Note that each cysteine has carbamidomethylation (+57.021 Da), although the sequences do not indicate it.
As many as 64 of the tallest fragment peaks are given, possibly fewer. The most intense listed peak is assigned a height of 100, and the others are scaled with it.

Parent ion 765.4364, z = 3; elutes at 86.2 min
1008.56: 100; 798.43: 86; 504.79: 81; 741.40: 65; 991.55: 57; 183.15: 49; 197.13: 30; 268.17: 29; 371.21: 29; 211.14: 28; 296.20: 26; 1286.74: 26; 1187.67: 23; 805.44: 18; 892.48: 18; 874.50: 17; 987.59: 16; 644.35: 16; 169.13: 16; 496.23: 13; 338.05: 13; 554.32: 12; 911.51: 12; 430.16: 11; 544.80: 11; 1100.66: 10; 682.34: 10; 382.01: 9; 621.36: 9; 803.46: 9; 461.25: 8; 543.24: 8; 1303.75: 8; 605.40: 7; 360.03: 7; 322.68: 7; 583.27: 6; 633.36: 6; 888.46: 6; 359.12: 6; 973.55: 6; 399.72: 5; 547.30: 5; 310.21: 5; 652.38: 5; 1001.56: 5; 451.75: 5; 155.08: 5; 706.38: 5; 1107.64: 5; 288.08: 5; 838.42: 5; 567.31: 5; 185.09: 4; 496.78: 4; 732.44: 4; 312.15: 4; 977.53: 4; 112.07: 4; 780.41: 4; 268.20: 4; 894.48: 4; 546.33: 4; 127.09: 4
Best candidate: VSPSPVDPIVPVVPIGPPPAGFR (prob. 0.99)
Elemental formula: C109H172N26O28; Intensity explained: 77%; Backbone bonds with an ion: 10 of 22; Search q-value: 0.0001; Species: Rattus norvegicus; Precursor neutral mass: 2293.287 Da
Peak assignments: y5 (547.30); y6 (644.35); y6++ (322.68); y7 (741.40); y7++ (371.21); y8 (798.43); y8++ (399.72); y9 (911.51); y10 (1008.56); y10++ (504.79); y11 (1107.64); y11++ (554.32); y13 (1303.75); y13++ (652.38); b7 (682.34); b9 (892.48); b10 (991.55); b12 (1187.67); b13 (1286.74); y9-NH3 (894.48); GP-CO internal (127.09); GP internal (155.08); PV-CO internal (169.13); PI-CO internal (183.15); SP internal (185.09); PV internal (197.13); PI internal (211.14); PIG internal (268.17); VPV internal (296.20); PIV internal (310.21); PVD internal (312.15); PIVPVV internal (605.40); PVDPIV internal (621.36)

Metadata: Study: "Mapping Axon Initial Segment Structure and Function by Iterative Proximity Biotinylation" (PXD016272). The sample analysed here came from Rattus norvegicus. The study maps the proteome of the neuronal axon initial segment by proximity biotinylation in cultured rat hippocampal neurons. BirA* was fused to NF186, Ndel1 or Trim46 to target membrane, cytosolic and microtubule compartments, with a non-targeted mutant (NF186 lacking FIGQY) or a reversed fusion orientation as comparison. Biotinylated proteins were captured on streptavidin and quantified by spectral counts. Recorded for this sample: strain: Sprague-Dawley; material: primary hippocampal neurons; extract: streptavidin pull-down of biotinylated proteins. The peptides come from proteins digested with trypsin. Fragmentation was done with HCD.